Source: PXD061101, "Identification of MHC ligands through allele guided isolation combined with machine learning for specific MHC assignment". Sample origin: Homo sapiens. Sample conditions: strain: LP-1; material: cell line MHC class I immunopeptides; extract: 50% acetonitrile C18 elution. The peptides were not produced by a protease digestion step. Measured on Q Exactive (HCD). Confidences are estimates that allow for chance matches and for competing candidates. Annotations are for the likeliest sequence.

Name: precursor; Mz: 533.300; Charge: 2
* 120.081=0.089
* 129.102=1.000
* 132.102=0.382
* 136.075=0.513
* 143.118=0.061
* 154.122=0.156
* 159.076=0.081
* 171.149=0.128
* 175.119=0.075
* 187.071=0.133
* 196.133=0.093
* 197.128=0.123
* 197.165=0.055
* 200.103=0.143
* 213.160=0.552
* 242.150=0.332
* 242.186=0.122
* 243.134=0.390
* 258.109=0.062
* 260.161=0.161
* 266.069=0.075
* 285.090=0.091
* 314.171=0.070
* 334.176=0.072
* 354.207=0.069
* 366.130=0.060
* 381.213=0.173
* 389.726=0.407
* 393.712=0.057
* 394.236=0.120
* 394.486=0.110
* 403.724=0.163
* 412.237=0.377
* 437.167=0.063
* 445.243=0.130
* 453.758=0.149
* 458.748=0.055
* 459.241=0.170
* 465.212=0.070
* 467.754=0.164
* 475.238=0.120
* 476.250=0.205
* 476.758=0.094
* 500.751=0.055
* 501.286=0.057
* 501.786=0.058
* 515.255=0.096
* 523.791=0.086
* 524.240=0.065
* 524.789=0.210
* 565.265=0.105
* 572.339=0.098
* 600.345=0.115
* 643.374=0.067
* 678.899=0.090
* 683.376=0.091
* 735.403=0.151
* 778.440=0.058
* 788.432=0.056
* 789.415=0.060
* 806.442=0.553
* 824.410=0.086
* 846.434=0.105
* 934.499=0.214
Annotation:
132.102,y1 +L
260.161,y2 +Q
824.410,y7
242.186,b2 +KI
572.339,b5 +KSD
735.403,b6 +Y
806.442,b7 +A
403.724,b7^2
934.499,b8 +Q
467.754,b8^2
242.150,y2-H2O
243.134,y2-NH3
314.171,y3-NH3
476.250,y4-H2O
788.432,b7-H2O
789.415,b7-NH3
458.748,b8-H2O^2
459.241,b8-NH3^2
524.789,precursor-NH3^2
366.130,internal SDY
437.167,internal SDYA
136.075,immonium Y
Matches:
  KIKSDYAQL, high
Modified residues: none
Matched intensity: 42%
Cleavages seen: 5 of 8
Source protein: V-type proton ATPase catalytic subunit A (ATP6V1A, P38606)
Precursor neutral mass: 1064.585 Da
Order taken from the database: K1-I2, K3-D5